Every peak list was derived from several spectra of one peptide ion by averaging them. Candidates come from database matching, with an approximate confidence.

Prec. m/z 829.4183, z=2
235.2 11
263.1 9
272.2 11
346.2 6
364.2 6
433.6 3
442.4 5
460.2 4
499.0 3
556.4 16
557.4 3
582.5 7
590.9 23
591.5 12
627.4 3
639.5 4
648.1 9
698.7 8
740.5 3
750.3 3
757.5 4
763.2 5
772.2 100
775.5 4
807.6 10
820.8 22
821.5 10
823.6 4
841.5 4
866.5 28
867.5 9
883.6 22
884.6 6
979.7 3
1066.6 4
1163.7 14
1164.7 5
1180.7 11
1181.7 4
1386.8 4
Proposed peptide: DFTNPSLPTEQRPR
Estimated confidence: 99%
Not ruled out: none found
Formula: C71H112N22O24 | Calculated monoisotopic mass: 1656.8220 Da | Bond coverage: 8 of 13 | Order taken from the database: P5-S6, P8-E10, Q11-R12, P13-R14
Marked peaks:
| m/z | ion |
|---|---|
| 235.2 | a2+ |
| 263.1 | b2+ |
| 272.2 | y2+ |
| 346.2 | b3-H2O+ |
| 364.2 | b3+ |
| 442.4 | y7++ |
| 460.2 | b4-H2O+ |
| 499.0 | y8++ |
| 556.4 | y4+ |
| 590.9 | y10++ |
| 648.1 | y11++ |
| 698.7 | y12++ |
| 757.5 | b7-H2O+ |
| 772.2 | y13++ |
| 775.5 | b7+ |
| 820.8 | precursor-H2O++ |
| 866.5 | y7-NH3+ |
| 867.5 | y7-NH3+ isotope |
| 883.6 | y7+ |
| 884.6 | y7+ isotope |
| 979.7 | y8-NH3+ |
| 1066.6 | y9-NH3+ |
| 1163.7 | y10-NH3+ |
| 1164.7 | y10-NH3+ isotope |
| 1180.7 | y10+ |
| 1181.7 | y10+ isotope |
| 1386.8 | b12+ |

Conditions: The sample was prepared from Zea mays. The data were collected using HCD fragmentation. The fragment scans are low resolution (about ±0.5 m/z).